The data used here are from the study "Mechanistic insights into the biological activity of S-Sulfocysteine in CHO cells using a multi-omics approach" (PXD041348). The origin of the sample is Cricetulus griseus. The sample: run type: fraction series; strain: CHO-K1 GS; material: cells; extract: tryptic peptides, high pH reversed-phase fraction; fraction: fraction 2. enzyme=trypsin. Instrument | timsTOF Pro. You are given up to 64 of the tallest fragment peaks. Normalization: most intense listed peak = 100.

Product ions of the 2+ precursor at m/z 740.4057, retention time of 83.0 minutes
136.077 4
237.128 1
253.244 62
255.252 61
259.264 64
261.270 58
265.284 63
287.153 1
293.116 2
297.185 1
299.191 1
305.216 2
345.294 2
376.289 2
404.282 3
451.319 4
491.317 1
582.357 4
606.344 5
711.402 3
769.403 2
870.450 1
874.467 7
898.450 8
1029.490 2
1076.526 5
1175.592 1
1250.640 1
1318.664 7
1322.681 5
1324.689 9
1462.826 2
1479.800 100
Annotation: y1 +K[+304.2071] = 451.319; y2 +M = 582.357; y3 +E = 711.402; y4 +Y = 874.467; y6 +SD = 1076.526; b1 +[+304.2071]-V = 404.282; b2 +S = 491.317; b3 +D = 606.344; b4 +Y = 769.403; b5 +E = 898.450; b6 +M = 1029.490; a1 = 376.289; a5 = 870.450; parent = 1479.800; imm(Y) = 136.077; cleaved tag = 305.216
Sequence: [+304.2071]-VSDYEMK[+304.2071] [0.90]
Mods: a TMTpro tag on the N-terminus and a TMTpro tag on K7 | Elemental formula: C53[13C]14H108N10[15N]4O20S | Monoisotopic mass: 1478.7936 Da | Share of listed intensity explained: 31% | Bond coverage: 6 of 6 | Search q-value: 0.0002 | From protein: Proliferating cell nuclear antigen (PCNA, P57761) | Taxon: Cricetulus griseus | Observed mass: 1478.797 Da